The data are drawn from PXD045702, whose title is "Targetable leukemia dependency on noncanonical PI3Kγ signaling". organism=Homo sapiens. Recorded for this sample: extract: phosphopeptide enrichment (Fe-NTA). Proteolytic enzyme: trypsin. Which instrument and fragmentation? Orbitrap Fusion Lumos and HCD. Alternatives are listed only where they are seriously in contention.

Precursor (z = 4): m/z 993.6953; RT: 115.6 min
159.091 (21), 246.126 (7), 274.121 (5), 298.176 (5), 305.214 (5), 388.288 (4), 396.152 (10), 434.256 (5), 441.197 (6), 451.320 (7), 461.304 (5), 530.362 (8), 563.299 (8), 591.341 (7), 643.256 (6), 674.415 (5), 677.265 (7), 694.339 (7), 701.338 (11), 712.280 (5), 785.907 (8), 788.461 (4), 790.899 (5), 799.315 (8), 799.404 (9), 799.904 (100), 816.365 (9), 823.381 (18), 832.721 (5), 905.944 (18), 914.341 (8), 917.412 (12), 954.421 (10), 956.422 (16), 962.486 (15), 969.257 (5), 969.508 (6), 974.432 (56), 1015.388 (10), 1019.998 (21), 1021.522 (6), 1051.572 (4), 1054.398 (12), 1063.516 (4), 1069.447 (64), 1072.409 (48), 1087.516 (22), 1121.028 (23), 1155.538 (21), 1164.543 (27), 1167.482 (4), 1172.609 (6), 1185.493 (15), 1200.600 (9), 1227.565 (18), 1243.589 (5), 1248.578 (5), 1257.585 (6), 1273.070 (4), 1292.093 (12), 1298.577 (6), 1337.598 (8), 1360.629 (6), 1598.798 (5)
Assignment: [TMTpro]-EEMEMDPK[TMTpro]PDLDSDSWC[Carbamidomethyl]LLGTDSC[Carbamidomethyl]RPS[Phospho]L (highly likely) or [TMTpro]-EEMEMDPK[TMTpro]PDLDSDSWC[Carbamidomethyl]LLGTDS[Phospho]C[Carbamidomethyl]RPSL (less likely)
Same sequence; the site is what is uncertain.
Modified residues: a TMTpro tag on the N-terminus, a TMTpro tag on K8, carbamidomethylation on C17, carbamidomethylation on C24 and phosphorylation on S27; Share of listed intensity explained: 83%; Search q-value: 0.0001; Precursor neutral mass: 3970.752 Da; Stretches of unproven order: P7-K8, P9-D10, C24-R25, P26-L28
Labelled peaks, taking the likeliest candidate: 396.152 is y_3, 712.280 is y_5, 799.315 is y_6, 914.341 is y_7, 1015.388 is y_8, 1072.409 is y_9, 1185.493 is y_10, 1298.577 is y_11, 434.256 is b_1, 563.299 is b_2, 694.339 is b_3, 823.381 is b_4, 954.421 is b_5, 1069.447 is b_6, 1598.798 is b_8, 799.904 is b_8++, 905.944 is b_10++, 962.486 is b_11++, 1019.998 is b_12++, 1063.516 is b_13++, 1121.028 is b_14++, 1164.543 is b_15++, 1257.585 is b_16++, 1337.598 is b_17++, 298.176 is y_3-H3PO4, 701.338 is y_6-H3PO4, 816.365 is y_7-H3PO4, 917.412 is y_8-H3PO4, 974.432 is y_9-H3PO4, 1054.398 is y_9-H2O, 1087.516 is y_10-H3PO4, 1167.482 is y_10-H2O, 1200.600 is y_11-H3PO4, 1360.629 is y_12-H3PO4, 790.899 is b_8-H2O++, 1155.538 is b_15-H2O++, 1248.578 is b_16-H2O++, 246.126 is int. C[Carbamidomethyl]L-CO, 274.121 is int. C[Carbamidomethyl]L, 441.197 is int. PDLD, 530.362 is int. PK[TMTpro], 643.256 is int. PDLDSD, 159.091 is immonium W, 305.214 is cleaved tag